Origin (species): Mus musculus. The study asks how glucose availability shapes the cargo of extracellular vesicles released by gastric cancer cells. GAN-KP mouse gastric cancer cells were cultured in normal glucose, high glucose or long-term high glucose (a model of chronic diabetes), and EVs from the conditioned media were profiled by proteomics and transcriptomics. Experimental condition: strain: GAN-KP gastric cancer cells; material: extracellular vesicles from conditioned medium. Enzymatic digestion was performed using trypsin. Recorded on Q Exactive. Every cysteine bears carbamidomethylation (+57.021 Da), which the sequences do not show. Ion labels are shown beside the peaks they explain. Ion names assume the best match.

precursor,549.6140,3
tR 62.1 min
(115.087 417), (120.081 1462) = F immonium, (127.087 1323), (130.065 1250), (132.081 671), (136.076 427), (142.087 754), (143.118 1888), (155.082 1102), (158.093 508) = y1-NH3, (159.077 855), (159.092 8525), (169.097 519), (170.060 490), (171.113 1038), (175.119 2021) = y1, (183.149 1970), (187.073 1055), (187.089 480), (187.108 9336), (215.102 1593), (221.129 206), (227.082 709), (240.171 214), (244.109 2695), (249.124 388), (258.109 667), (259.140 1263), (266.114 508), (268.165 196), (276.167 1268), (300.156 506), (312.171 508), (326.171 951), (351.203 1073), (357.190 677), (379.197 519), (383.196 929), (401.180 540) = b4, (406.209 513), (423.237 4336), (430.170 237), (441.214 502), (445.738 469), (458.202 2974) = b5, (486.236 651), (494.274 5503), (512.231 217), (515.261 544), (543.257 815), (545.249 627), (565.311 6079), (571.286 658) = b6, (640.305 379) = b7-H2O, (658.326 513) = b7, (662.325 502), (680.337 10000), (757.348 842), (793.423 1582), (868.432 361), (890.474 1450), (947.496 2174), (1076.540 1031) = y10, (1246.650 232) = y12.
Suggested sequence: (ac)-MVGAGISTPSGIPDFR - fairly high
PTMs: acetylation on the N-terminus | Calculated mass: 1645.8134 Da | Precursor mass error: +4.1 ppm | Residues whose order the peaks leave open: M1-A4, T8-F15